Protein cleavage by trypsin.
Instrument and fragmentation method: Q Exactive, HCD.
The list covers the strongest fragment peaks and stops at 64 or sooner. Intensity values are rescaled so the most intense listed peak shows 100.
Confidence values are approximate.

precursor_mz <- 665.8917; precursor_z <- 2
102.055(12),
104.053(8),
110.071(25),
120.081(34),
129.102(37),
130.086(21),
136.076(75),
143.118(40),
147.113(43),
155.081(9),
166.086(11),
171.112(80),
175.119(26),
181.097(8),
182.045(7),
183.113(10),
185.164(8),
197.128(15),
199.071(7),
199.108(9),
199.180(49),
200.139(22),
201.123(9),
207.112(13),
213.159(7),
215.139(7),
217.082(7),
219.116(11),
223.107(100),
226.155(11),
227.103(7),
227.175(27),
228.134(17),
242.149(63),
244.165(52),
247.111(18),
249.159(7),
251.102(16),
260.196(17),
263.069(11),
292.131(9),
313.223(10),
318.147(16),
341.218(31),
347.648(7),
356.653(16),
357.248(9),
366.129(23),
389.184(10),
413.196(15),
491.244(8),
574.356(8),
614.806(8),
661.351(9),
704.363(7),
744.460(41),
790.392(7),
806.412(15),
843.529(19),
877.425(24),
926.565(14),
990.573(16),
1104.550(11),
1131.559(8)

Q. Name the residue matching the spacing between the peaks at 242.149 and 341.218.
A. That is a gap of 99.069, so it matches valine (V) (residue mass 99.068).

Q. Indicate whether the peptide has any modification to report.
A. Yes. Modification entry: oxidation on M5.

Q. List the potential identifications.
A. VAAVM[+15.9949]VGINTVLK [0.99]

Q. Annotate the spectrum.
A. M immonium = 104.05 | y1-H2O = 129.10 | y1-NH3 = 130.09 | a2 = 143.12 | y1 = 147.11 | b2 = 171.11 | b3 = 242.15 | y2 = 260.20 | a4 = 313.22 | AVM[+15.9949] internal = 318.15 | b4 = 341.22 | AAVM[+15.9949] internal = 389.18 | y5 = 574.36 | y7 = 744.46 | y8 = 843.53 | y9-CH4SO = 926.57 | y9 = 990.57

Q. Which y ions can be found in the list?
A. y1, y2, y5, y7, y8 and y9.

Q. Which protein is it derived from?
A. Riboflavin biosynthesis protein RibD (Cthe_0104, A3DBL6, Acetivibrio thermocellus), residues 188 to 200.

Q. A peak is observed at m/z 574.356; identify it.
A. m/z 574.356, ion y5, the last 5 residues (NTVLK), charge 1+.